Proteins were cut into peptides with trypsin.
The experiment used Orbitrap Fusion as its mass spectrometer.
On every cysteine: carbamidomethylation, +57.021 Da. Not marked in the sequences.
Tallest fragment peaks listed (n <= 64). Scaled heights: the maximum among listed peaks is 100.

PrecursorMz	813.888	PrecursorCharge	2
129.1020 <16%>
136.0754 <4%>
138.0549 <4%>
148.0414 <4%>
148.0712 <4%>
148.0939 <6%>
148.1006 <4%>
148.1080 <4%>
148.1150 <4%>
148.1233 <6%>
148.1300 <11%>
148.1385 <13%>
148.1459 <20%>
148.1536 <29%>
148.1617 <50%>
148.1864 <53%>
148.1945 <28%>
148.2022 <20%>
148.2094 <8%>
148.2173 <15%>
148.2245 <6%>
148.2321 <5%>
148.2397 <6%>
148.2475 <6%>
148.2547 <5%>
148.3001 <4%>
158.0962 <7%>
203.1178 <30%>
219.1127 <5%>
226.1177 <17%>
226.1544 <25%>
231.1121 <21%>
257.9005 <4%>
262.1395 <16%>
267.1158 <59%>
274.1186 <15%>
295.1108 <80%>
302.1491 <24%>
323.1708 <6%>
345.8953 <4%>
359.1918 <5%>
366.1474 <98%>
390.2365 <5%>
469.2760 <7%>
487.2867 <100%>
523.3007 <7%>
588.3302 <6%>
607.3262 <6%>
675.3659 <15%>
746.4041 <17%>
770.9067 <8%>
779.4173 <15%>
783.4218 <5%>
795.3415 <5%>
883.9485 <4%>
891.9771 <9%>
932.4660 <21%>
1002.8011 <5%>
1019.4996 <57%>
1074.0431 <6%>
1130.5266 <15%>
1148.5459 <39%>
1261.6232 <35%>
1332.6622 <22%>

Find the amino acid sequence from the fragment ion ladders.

The 2+ precursor at m/z 813.888 corresponds to a neutral mass of 1625.761 Da.

y series from the C-terminal end, starting value H2O + H+ (19.018):
y2 262.1395: +243.1217 = a gap, perhaps D + K, or R + S
y3 390.2365: +128.0970 = K
y4 487.2867: +97.0502 = P
y5 588.3302: +101.0435 = T
y6 675.3659: +87.0357 = S
y7 746.4041: +71.0382 = A
y(n) 932.4660: +186.0619 = a gap, perhaps W, or A + D, or E + G
y(n) 1019.4996: +87.0336 = S
y(n) 1148.5459: +129.0463 = E
y(n) 1261.6232: +113.0773 = L/I
y(n) 1332.6622: +71.0390 = A
Final y -> MH+: 294.11 = a gap, perhaps F + M(+15.99), or M + Y

b ions: N-terminus first, starting mass one proton (1.007):
b2 295.1108: +294.1035 = a gap, perhaps F + M(+15.99), or M + Y
b3 366.1474: +71.0366 = A

Together the steps give <294.1035>ALES<186.0619>ASTPK<243.1217>, with each open stretch written as its mass. I and L are not distinguished.

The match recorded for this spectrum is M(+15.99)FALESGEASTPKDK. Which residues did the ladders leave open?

M(+15.99)F accounts for the 294.1035 gap (calc. 294.104).
GE accounts for the 186.0619 gap (calc. 186.064).
DK accounts for the 243.1217 gap (calc. 243.122).
Total: 1625.761 Da calculated, 1625.761 Da from the precursor.

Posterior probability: 0.99
Fragment ions:
129.1020  y1-H2O
219.1127  internal FA
226.1544  internal PK
231.1121  b2-CH4SO
262.1395  y2
267.1158  a2
295.1108  b2
302.1491  b3-CH4SO
366.1474  b3
390.2365  y3
469.2760  y4-H2O
487.2867  y4
588.3302  y5
675.3659  y6
746.4041  y7
932.4660  y9
1019.4996  y10
1130.5266  y11-H2O
1148.5459  y11
1261.6232  y12
1332.6622  y13